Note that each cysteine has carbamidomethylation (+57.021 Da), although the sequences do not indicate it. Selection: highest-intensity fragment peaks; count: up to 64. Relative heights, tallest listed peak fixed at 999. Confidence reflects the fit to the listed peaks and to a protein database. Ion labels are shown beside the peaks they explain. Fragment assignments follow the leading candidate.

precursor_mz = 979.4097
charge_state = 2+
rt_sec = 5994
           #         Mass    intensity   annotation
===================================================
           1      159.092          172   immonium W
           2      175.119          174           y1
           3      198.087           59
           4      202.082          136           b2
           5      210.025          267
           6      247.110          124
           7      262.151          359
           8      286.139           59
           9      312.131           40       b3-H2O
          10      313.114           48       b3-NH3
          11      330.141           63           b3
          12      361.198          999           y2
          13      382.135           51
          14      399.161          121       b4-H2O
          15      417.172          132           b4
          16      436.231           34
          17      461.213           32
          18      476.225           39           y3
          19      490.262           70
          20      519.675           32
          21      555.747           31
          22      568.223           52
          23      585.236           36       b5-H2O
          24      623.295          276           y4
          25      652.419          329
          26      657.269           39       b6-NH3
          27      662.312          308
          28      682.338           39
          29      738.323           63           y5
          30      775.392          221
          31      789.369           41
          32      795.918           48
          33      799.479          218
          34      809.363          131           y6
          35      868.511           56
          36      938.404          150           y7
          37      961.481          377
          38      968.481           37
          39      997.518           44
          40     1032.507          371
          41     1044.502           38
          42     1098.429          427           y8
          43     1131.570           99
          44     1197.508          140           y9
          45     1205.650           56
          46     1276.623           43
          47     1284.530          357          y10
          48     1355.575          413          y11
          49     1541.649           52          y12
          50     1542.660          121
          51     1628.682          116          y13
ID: SNQSWASVCEADFDWR - 99%
PTMs: only the fixed ones; Monoisotopic mass: 1956.8061 Da; Precursor mass error: -0.6 ppm; Share of listed intensity explained: 53%; Cleavages seen: 14 of 15; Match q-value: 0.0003; Precursor neutral mass: 1956.805 Da; Order taken from the database: S1-N2

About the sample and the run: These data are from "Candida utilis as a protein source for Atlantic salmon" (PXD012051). Material from Salmo salar was analysed. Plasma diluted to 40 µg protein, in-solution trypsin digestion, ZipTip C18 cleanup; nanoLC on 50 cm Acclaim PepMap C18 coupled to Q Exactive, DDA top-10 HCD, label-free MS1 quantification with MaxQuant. Experimental condition: material: blood plasma. Protein cleavage by trypsin. Instrument | Q Exactive.